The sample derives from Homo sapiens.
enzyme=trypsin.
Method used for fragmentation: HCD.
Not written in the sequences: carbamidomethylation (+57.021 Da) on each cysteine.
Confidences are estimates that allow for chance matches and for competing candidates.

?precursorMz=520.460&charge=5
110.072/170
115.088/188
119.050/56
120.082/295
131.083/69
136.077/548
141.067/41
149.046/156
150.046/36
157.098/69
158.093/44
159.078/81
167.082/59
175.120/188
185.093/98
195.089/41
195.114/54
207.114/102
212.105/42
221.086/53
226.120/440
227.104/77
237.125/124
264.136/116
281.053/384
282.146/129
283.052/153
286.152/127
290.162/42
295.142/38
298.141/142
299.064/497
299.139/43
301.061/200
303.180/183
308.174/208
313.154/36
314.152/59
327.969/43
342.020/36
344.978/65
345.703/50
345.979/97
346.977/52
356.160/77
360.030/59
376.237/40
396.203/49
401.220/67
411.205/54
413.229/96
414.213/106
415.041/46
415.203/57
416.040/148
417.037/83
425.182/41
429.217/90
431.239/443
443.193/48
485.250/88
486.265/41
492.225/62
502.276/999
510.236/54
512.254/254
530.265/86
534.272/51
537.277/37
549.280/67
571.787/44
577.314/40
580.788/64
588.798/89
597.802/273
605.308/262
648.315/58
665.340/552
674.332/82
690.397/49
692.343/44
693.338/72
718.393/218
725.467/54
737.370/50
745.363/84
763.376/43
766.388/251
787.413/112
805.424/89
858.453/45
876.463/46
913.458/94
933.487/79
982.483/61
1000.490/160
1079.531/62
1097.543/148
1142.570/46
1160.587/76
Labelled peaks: 175.120 y_1 | 303.180 y_2 | 431.239 y_3 | 502.276 y_4 | 665.340 y_5 | 766.388 y_6 | 913.458 y_7 | 1000.490 y_8 | 1097.543 y_9 | 549.280 y_9(2+) | 597.802 y_10(2+) | 308.174 b_3 | 534.272 b_5 | 605.308 b_6 | 718.393 b_7 | 805.424 b_8 | 876.463 b_9 | 933.487 b_10 | 158.093 y_1-NH3 | 286.152 y_2-NH3 | 413.229 y_3-H2O | 414.213 y_3-NH3 | 485.250 y_4-NH3 | 648.315 y_5-NH3 | 982.483 y_8-H2O | 1079.531 y_9-H2O | 588.798 y_10-H2O(2+) | 745.363 y_13-H2O(2+) | 290.162 b_3-H2O | 787.413 b_8-H2O | 858.453 b_9-H2O | 537.277 b_12-H2O(2+) | 1160.587 b_13-H2O | 580.788 b_13-H2O(2+) | 577.314 a_6 | 690.397 a_7 | 131.083 internal SA-CO | 141.067 internal SA-H2O | 157.098 internal SP-CO | 159.078 internal SA | 167.082 internal SP-H2O | 185.093 internal SP | 195.089 internal GH | 195.114 internal PP | 227.104 internal PE | 264.136 internal PPS-H2O | 282.146 internal PPS | 298.141 internal PEA | 429.217 internal PPSF | 530.265 internal PPSFT | 110.072 immonium H | 120.082 immonium F | 136.077 immonium Y
Peptide: LGHPEALSAGTGSPQ[+0.9840]PPSFTYAQQR
Match confidence: 95%
Alternative assignments: LGHPEALSAGTGSPQPPSFTYAQQR via the M+1 peak (confidence 5%)
The 1 Da shift has two readings: isotope or deamidation.
Monoisotopic mass: 2597.2510 Da
Matched intensity: 63%
Bond coverage: 17 of 24
From protein: Zyxin (ZYX, Q15942)
Taxon: Homo sapiens
Order not shown by the fragments: L1-H3, P4-E5, T11-Q15